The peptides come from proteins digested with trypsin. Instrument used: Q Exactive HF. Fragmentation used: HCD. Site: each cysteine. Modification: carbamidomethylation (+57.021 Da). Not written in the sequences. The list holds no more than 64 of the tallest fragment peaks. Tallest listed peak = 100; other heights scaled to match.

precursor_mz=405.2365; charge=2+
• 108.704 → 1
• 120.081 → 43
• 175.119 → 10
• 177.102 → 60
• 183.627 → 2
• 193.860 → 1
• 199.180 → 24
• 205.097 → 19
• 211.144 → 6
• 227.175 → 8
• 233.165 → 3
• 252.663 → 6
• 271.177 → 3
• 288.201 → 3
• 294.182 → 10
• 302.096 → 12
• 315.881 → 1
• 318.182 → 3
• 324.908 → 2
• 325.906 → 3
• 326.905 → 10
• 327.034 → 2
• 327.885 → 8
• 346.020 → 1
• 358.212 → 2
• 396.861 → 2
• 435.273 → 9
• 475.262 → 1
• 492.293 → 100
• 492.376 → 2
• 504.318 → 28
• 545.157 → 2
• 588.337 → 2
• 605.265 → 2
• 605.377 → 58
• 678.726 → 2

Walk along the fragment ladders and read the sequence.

The neutral mass is 808.458 Da for the 2+ precursor at m/z 405.2365.

y ladder as read from the C-terminus, with water plus a proton (19.018) as the base:
y1 175.119: +156.101 = R
y2 288.201: +113.082 = L/I
y3 435.273: +147.072 = F
y4 492.293: +57.020 = G
y5 605.377: +113.084 = L/I
From the last y ion up to MH+: 204.09 = maybe F + G; order not shown

b series, reading in from the N-terminus, initial value a proton (1.007):
b2 205.097: +204.090 = maybe F + G; order not shown
b3 318.182: +113.085 = L/I

The steps fix [204.090 Da]LGFLR, where a mass stands for residues that they leave open. Each L may be isoleucine.

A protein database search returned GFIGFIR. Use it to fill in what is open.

204.090: GF, 204.090 by calculation
Total: 808.460 Da calculated, 808.458 Da from the precursor.

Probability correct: 0.99
Fragment assignments: {"y(1)": 175.119, "y(2)": 288.201, "y(3)": 435.273, "y(4)": 492.293, "y(5)": 605.377, "b(2)": 205.097, "b(3)": 318.182, "y(2)-NH3": 271.177, "y(4)-NH3": 475.262, "a(2)": 177.102, "imm(F)": 120.081}